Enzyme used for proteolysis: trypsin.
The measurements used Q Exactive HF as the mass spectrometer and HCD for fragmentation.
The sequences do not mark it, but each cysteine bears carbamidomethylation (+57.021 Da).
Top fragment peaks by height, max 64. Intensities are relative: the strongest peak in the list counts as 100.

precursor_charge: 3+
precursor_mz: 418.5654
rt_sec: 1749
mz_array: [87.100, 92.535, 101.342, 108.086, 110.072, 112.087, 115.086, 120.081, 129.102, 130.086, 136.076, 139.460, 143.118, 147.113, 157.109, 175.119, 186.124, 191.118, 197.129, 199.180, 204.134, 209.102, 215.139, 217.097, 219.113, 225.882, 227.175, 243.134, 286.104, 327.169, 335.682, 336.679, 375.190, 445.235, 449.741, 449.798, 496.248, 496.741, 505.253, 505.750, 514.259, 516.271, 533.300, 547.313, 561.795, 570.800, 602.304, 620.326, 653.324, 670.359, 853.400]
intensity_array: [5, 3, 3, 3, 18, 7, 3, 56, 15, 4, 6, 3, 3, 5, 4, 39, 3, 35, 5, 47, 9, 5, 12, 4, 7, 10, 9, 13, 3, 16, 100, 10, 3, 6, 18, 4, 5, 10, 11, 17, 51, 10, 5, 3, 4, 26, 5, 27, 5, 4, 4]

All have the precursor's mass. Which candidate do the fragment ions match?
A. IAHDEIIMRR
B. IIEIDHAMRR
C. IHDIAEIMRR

It is B, IIEIDHAMRR.

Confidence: 99%
Fragment matches:
110.07	immonium H
112.09	immonium R-NH3
157.11	y1-H2O
175.12	y1
199.18	a2
209.10	internal HA
215.14	internal IE-CO
227.18	b2
243.13	internal IE
327.17	y5-NH3 2+
335.68	y5 2+
445.24	y3-NH3
449.74	y7 2+
496.25	internal HAMR
505.25	y8-H2O 2+
505.75	y8-NH3 2+
514.26	y8 2+
516.27	y4-NH3
533.30	y4
561.80	y9-H2O 2+
570.80	y9 2+
653.32	y5-NH3
670.36	y5